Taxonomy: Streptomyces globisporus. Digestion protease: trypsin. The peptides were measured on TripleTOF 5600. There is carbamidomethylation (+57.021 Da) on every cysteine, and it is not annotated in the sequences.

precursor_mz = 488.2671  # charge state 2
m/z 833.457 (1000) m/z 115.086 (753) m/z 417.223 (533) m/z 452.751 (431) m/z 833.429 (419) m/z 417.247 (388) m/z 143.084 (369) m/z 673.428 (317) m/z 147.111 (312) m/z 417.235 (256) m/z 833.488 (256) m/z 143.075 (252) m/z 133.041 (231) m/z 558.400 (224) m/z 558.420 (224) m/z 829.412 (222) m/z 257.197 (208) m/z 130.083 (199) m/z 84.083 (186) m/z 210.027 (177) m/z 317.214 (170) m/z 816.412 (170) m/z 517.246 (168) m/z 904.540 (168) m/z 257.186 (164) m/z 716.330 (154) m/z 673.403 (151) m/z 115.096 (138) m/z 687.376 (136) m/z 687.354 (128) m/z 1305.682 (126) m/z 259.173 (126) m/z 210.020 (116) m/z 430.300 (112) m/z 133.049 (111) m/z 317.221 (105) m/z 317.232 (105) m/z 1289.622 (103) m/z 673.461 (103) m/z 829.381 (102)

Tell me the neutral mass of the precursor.
M = (m/z − 1.00728) × 2 = 974.520 Da.

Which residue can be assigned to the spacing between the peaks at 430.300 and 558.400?
gap=128.100; residue=lysine (K); residue mass=128.095

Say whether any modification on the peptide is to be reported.
No, nothing to report.

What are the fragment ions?
115.086 (a2) | 143.084 (b2) | 147.111 (y1) | 317.221 (y3) | 417.235 (y7 2+) | 430.300 (y4) | 452.751 (y8 2+) | 517.246 (int. CDKI) | 558.400 (y5) | 673.428 (y6) | 716.330 (b7) | 829.412 (b8) | 833.457 (y7)

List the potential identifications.
AACDKIGLK
Confidence: 99%